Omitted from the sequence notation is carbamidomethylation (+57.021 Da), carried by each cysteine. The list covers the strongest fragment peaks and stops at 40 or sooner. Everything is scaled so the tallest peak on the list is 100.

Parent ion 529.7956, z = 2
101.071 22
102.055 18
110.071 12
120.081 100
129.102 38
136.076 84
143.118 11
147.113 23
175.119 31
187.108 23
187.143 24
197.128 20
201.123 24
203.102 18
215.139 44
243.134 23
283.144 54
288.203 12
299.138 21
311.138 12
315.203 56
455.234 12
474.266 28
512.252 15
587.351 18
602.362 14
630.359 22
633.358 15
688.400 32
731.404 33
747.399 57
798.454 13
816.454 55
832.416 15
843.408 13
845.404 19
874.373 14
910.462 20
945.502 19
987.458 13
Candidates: {"IEQTLGELR": 0.99}
Modifications: none; Formula: C45H79N13O16; Precursor error: -0.1 ppm; Matched intensity: 29%; Backbone bonds with an ion: 7 of 8; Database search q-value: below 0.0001; Neutral mass: 1057.577 Da; Order taken from the database: G6-E7
Ion assignments: y7 = 816.45; a2 = 215.14; y6 = 688.40; y1 = 175.12; y4 = 474.27; b2 = 243.13; immonium Q = 101.07; y8 = 945.50; immonium E = 102.06; y5 = 587.35; y7-H2O = 798.45; y2 = 288.20

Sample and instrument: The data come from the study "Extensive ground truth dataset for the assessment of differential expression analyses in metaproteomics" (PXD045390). Peptides were generated by digestion with trypsin. Note that the data were acquired on Orbitrap Exploris 480 with HCD fragmentation.